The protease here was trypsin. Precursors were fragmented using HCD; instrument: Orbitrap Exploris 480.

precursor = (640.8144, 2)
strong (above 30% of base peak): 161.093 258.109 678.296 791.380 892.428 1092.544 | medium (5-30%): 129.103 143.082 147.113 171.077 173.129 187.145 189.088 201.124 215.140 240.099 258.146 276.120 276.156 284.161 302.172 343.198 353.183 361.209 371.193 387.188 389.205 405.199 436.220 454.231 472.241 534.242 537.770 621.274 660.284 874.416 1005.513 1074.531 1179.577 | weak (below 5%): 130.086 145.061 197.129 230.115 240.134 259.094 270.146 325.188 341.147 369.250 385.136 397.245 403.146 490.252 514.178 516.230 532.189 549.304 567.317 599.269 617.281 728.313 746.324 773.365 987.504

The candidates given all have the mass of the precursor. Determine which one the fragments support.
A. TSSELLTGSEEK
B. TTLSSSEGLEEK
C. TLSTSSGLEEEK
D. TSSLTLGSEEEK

Answer: D
b and y ions matched to peaks: 8 for A, 6 for B, 9 for C and 15 for D.

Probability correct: 0.99
Peak annotations: y1-H2O (129.103), y1-NH3 (130.086), internal GS (145.061), y1 (147.113), a2 (161.093), b2-H2O (171.077), internal SL-CO (173.129), internal LT-CO (187.145), b2 (189.088), internal LT-H2O (197.129), internal SL (201.124), internal LT (215.140), b3-H2O (258.109), y2-H2O (258.146), internal EE (259.094), b3 (276.120), y2 (276.156), internal SLT-H2O (284.161), internal SLT (302.172), a4 (361.209), b4-H2O (371.193), y3-H2O (387.188), b4 (389.205), internal GSEE (403.146), y3 (405.199), b5-H2O (472.241), b5 (490.252), y4-H2O (516.230), y4 (534.242), y10-H2O(2+) (537.770), y5 (621.274), y6-H2O (660.284), y6 (678.296), y7-H2O (773.365), y7 (791.380), y8-H2O (874.416), y8 (892.428), y9-H2O (987.504), y9 (1005.513), y10-H2O (1074.531), y10 (1092.544), y11 (1179.577)